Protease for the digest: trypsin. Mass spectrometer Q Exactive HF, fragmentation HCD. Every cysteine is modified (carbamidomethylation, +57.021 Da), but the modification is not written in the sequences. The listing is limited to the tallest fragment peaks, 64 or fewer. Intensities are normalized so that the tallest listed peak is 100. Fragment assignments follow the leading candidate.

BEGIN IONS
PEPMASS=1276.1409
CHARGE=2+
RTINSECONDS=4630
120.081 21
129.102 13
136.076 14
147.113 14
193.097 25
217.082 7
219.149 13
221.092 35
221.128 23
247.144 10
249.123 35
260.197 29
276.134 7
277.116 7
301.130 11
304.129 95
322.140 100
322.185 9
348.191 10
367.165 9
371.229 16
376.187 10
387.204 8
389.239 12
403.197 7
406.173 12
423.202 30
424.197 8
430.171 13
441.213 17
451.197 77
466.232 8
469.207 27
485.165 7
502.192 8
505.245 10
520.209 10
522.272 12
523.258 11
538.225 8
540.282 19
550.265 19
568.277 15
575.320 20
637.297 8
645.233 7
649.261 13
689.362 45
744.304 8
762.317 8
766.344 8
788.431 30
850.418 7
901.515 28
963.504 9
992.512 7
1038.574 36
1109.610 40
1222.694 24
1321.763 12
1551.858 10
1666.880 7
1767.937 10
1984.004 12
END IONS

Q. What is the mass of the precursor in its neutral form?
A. Result 2550.267 Da; calc: (m/z − 1.00728) × 2.

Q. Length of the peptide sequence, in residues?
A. Number of residues: 22.

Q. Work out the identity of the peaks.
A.
147.113  y1 +K
260.197  y2 +L
389.239  y3 +E
575.320  y4 +W
689.362  y5 +N
788.431  y6 +V
901.515  y7 +L
1038.574  y8 +H
1109.610  y9 +A
1222.694  y10 +I
1321.763  y11 +V
1551.858  y13 +TE
1666.880  y14 +D
1767.937  y15 +T
1984.004  y17 +SE
992.512  y17++
221.092  b2 +GY
322.140  b3 +T
469.207  b4 +F
568.277  b5 +V
129.102  y1-H2O
371.229  y3-H2O
304.129  b3-H2O
451.197  b4-H2O
550.265  b5-H2O
637.297  b6-H2O
766.344  b7-H2O
193.097  a2
441.213  a4
540.282  a5
217.082  internal SE
219.149  internal FV-CO
221.128  internal TF-CO
247.144  internal FV
249.123  internal TF
301.130  internal NW
322.185  internal IAH
348.191  internal TFV
430.171  internal NWE
120.081  imm F
136.076  imm Y

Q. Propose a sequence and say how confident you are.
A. GYTFVSETDTEVIAHLVNWELK
How sure: 99%

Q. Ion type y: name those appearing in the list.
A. y1, y2, y3, y4, y5, y6, y7, y8, y9, y10, y11, y13, y14, y15 and y17.

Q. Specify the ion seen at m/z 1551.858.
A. Ion y13 is the peak at m/z 1551.858: the last 13 residues (TEVIAHLVNWELK), charge 1+.